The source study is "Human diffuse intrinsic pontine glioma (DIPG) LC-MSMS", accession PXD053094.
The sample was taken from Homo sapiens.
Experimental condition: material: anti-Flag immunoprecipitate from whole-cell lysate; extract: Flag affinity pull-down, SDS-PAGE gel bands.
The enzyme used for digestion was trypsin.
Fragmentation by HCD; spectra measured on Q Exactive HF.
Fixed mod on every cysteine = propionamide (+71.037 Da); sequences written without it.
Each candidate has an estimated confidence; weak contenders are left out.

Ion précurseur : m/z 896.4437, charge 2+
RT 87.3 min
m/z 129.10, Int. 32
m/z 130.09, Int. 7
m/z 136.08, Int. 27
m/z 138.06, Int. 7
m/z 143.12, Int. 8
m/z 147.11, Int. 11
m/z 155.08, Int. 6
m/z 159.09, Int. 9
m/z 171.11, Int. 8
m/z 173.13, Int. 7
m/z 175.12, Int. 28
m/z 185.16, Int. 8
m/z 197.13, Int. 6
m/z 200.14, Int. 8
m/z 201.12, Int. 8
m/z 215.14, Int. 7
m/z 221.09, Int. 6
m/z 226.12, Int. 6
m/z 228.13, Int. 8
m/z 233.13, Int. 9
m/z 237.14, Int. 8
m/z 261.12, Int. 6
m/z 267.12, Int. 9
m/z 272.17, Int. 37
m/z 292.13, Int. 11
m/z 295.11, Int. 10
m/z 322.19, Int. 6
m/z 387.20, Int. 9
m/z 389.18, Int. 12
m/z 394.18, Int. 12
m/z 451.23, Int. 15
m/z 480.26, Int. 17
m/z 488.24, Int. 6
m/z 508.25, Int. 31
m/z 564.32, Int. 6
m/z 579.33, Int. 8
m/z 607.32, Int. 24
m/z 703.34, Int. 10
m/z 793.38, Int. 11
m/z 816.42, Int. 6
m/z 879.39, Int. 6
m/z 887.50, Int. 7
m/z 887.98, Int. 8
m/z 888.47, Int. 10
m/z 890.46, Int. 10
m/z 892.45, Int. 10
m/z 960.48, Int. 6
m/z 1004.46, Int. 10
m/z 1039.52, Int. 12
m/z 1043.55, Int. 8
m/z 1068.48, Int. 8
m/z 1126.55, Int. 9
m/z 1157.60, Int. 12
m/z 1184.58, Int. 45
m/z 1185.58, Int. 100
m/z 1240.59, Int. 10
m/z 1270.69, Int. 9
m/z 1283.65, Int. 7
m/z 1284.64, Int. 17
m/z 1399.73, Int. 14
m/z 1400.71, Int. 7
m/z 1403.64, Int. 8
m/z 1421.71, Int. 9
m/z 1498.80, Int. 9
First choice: VAEAHVPN[Deamidated]FIFDEFR
Match confidence: 0.55
Alternative assignments: VAEAHVPNFIFDEFR with an M+1 precursor, probability 0.35
Protein's organism: Homo sapiens
Observed mass: 1790.873 Da
Labelled peaks, assuming the first: y1 at 175.12 | y2 at 322.19 | y3 at 451.23 | y9 at 1185.58 | y10 at 1284.64 | y11 at 1421.71 | b2 at 171.11 | b5 at 508.25 | b6 at 607.32 | a2 at 143.12 | a5 at 480.26 | a6 at 579.33